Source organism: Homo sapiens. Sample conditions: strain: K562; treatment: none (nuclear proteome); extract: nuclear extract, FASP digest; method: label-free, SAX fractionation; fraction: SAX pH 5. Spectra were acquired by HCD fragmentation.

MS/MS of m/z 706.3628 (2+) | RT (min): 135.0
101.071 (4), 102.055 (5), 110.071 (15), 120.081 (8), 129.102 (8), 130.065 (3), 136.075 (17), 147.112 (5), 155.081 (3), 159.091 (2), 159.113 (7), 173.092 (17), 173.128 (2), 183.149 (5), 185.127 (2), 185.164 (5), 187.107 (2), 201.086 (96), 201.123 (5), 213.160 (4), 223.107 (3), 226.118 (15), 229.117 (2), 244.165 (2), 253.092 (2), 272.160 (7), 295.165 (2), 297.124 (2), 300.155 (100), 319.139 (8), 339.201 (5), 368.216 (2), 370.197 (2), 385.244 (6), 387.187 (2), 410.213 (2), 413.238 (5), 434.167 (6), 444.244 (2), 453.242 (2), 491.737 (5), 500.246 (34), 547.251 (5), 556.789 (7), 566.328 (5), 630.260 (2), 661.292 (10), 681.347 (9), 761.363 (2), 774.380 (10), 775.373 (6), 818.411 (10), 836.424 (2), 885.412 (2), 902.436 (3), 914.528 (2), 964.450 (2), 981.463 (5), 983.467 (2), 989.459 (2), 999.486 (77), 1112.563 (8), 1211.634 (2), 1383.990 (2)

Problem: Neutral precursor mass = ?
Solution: The expression (m/z − 1.00728) × 2 evaluates to 1410.711 Da.

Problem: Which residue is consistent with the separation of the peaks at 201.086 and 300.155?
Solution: Observed 99.069, residue mass 99.068, matched to valine (V).

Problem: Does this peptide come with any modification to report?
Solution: Negative.

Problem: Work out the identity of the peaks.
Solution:
* 319.139 = y2 +HY
* 434.167 = y3 +D
* 547.251 = y4 +L
* 661.292 = y5 +N
* 774.380 = y6 +I
* 902.436 = y7 +Q
* 999.486 = y8 +P
* 500.246 = y8²⁺
* 1112.563 = y9 +L
* 556.789 = y9²⁺
* 1211.634 = y10 +V
* 201.086 = b2 +AE
* 300.155 = b3 +V
* 413.238 = b4 +L
* 885.412 = y7-NH3
* 491.737 = y8-NH3²⁺
* 173.092 = a2
* 272.160 = a3
* 385.244 = a4
* 185.164 = internal VL-CO
* 201.123 = internal EV-CO
* 213.160 = internal VL
* 226.118 = internal PQ
* 229.117 = internal EV
* 253.092 = internal DH
* 339.201 = internal LPQ
* 453.242 = internal PQIN
* 566.328 = internal PQINL
* 101.071 = immonium Q
* 102.055 = immonium E
* 110.071 = immonium H
* 136.075 = immonium Y

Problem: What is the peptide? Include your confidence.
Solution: {"AEVLPQINLDHY": "almost certain"}

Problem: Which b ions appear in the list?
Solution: b2, b3 and b4.

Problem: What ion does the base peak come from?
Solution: mz=300.155; ion=b3; description=the first 3 residues (AEV), charge 1+

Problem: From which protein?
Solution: Probable ATP-dependent RNA helicase DHX37 (DHX37, Q8IY37), residues 529 to 540.